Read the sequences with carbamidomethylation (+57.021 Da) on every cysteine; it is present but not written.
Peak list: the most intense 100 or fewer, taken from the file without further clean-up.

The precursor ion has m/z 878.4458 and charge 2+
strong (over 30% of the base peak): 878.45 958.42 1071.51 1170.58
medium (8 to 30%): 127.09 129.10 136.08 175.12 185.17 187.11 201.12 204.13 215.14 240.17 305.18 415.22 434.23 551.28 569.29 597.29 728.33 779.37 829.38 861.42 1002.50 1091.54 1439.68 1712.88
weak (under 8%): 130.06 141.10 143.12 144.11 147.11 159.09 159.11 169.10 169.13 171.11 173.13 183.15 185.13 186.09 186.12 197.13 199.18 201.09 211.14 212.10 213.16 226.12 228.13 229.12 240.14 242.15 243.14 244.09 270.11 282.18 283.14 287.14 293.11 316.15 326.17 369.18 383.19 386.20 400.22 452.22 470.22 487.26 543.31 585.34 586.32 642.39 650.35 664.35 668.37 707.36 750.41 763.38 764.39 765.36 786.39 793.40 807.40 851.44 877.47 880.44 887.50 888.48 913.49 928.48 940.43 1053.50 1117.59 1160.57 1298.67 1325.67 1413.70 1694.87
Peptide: no reliable match

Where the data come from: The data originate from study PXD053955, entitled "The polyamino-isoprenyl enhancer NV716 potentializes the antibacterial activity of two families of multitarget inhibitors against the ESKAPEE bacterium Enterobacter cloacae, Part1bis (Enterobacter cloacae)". This sample is of Enterobacter cloacae origin. The sample: strain: ATCC 23355; material: cell lysate; extract: streptavidin enrichment of click-labelled proteins. The proteins underwent trypsin digestion. MS used: Q Exactive Plus. Fragments with a clear isotope pattern were recalculated as singly charged ions.